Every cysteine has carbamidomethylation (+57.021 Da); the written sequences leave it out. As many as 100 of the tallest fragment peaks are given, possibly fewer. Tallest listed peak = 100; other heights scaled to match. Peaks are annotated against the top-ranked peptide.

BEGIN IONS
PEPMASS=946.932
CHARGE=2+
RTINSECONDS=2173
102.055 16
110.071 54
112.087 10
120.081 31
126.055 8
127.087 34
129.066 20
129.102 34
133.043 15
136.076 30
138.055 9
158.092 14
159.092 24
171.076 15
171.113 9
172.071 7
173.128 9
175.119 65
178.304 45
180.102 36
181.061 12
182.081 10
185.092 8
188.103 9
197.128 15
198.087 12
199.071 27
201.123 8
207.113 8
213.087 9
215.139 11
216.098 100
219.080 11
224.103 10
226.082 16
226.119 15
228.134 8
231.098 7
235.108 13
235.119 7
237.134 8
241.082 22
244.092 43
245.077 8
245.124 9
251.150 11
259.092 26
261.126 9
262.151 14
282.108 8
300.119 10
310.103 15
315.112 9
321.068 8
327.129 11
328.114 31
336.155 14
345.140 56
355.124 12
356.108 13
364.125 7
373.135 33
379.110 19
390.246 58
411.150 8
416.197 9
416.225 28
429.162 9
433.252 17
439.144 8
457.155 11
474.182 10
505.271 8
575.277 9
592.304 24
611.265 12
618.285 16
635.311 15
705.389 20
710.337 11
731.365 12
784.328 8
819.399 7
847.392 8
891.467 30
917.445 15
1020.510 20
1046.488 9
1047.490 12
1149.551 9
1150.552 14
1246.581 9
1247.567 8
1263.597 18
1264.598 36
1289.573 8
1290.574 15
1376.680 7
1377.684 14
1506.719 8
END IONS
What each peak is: none made
Plausible peptides: none found

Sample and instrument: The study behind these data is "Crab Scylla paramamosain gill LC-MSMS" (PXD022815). Sample from Scylla paramamosain. Digestion of the proteins employed trypsin. Instrument = Orbitrap Fusion Lumos; fragmentation = HCD.